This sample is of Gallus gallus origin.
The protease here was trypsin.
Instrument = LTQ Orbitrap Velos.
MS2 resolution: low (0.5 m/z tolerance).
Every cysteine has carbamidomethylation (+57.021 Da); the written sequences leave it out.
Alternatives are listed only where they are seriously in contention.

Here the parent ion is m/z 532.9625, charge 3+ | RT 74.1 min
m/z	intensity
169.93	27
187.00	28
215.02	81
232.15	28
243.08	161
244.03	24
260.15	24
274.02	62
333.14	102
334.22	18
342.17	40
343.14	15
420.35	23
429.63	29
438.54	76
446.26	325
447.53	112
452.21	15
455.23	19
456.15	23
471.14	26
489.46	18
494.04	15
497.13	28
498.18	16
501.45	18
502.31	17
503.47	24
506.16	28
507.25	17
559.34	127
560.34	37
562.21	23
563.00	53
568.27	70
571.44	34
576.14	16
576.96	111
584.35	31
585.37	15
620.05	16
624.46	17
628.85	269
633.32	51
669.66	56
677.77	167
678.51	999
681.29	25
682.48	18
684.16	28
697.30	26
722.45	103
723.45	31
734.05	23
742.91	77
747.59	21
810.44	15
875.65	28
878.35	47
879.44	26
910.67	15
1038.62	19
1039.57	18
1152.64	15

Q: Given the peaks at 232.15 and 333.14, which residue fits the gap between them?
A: Taking the difference yields 100.99, in agreement with threonine (T), residue mass 101.05.

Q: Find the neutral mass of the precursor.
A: Multiplying (m/z − 1.00728) by 3 gives a neutral mass of 1595.866 Da.

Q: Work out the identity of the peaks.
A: y4 (446.26), y11²⁺ (677.77), b2 (243.08), y5 (559.34), y6 (722.45), y3 (333.14), y2-NH3 or a2 (215.02), b3 (342.17), y5 13C (560.34), y9²⁺ (571.44), b5 (584.35), y6 13C (723.45), y2 (232.15), b4 (456.15), b5 13C (585.37)

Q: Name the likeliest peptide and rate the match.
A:
1) LEVNKYQYLITGR (99%)

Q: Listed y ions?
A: y2, y3, y4, y5, y6, y9 and y11.

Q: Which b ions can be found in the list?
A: b2, b3, b4 and b5.

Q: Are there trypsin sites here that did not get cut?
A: The enzyme failed to cut after K5, giving a count of 1.

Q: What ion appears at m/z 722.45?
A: The signal at m/z 722.45 corresponds to y6, namely the last 6 residues (YLITGR), charge 1+.